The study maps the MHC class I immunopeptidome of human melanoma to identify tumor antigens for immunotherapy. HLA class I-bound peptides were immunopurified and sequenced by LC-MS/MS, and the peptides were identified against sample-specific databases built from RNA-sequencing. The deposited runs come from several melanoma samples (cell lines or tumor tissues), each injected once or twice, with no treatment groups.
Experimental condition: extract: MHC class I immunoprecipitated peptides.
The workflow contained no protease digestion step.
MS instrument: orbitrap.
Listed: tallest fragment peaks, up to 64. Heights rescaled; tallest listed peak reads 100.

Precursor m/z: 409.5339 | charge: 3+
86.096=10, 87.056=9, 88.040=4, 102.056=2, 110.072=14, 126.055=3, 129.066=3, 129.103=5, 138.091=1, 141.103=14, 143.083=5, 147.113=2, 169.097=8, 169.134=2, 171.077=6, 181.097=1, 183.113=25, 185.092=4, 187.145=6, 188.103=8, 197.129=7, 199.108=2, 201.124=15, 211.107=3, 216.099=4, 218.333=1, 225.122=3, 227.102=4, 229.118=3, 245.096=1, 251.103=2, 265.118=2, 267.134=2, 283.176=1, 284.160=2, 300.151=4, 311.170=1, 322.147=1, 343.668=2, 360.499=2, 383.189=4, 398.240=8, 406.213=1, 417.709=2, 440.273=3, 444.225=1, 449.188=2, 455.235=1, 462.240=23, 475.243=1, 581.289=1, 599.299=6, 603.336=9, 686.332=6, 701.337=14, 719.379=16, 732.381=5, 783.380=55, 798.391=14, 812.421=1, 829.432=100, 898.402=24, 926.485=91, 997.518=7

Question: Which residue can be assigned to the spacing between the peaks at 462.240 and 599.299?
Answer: It works out to 137.059, which fits histidine (H) (residue mass 137.059).

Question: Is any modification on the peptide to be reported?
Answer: Reportable modification: yes; oxidation on M9.

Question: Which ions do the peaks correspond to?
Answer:
- 147.113: y1 +K
- 462.240: y4 +PM[Oxidation]A
- 599.299: y5 +H
- 300.151: y5 2+
- 686.332: y6 +S
- 343.668: y6 2+
- 783.380: y7 +P
- 898.402: y8 +D
- 216.099: b2 +NT
- 129.103: y1-H2O
- 201.124: y2-NH3
- 398.240: y4-CH4SO
- 444.225: y4-H2O
- 719.379: y7-CH4SO
- 383.189: y7-H2O 2+
- 311.170: b3-H2O
- 87.056: a1
- 188.103: a2
- 86.096: L/I immonium
- 88.040: D immonium
- 110.072: H immonium

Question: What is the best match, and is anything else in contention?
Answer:
- NTIDPSHPM[Oxidation]AK (secure)
Further peaks fit a co-eluting peptide: EVAPPEYHRK (3+), giving b2 229.118, y3 440.273, y4 603.336, y5 732.381, y6 829.432, y7 926.485, y8 997.518